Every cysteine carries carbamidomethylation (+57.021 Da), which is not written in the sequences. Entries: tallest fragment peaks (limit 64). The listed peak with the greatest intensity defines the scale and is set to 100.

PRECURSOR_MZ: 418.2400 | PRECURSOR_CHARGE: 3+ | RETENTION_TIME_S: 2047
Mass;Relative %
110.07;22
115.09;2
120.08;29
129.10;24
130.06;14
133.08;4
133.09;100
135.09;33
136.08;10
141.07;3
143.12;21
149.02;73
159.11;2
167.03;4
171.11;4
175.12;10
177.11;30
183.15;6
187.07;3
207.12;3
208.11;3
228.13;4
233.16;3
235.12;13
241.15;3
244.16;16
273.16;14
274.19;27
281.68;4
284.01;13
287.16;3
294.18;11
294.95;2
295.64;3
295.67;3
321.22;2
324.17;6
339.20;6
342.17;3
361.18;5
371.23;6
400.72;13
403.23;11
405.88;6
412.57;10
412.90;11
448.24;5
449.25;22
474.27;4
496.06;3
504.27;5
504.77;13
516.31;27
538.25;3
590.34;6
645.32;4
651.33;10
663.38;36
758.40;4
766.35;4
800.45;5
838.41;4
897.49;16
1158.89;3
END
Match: KVQPHFIEVR
Reliability: fairly confident
Mods: none
Elemental formula: C58H93N17O14
Matched intensity: 35%
Backbone bonds with an ion: 7 of 9
From protein: Protocadherin alpha-C2 (PCDHAC2, Q9Y5I4)
Organism: Homo sapiens
Observed mass: 1251.698 Da
Fragment assignments: 110.07 is imm. H, 120.08 is imm. F, 175.12 is y1, 274.19 is y2, 287.16 is b5-NH3^2, 295.67 is b5^2, 339.20 is b3-NH3, 400.72 is y6^2, 403.23 is y3, 412.57 is prec-NH3^3, 412.90 is prec-NH3^3 isotope, 449.25 is y7^2, 504.27 is y8-H2O^2, 504.77 is y8-NH3^2, 516.31 is y4, 590.34 is b5, 663.38 is y5, 800.45 is y6, 897.49 is y7

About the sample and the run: The sample is from Homo sapiens. Fragmented by HCD.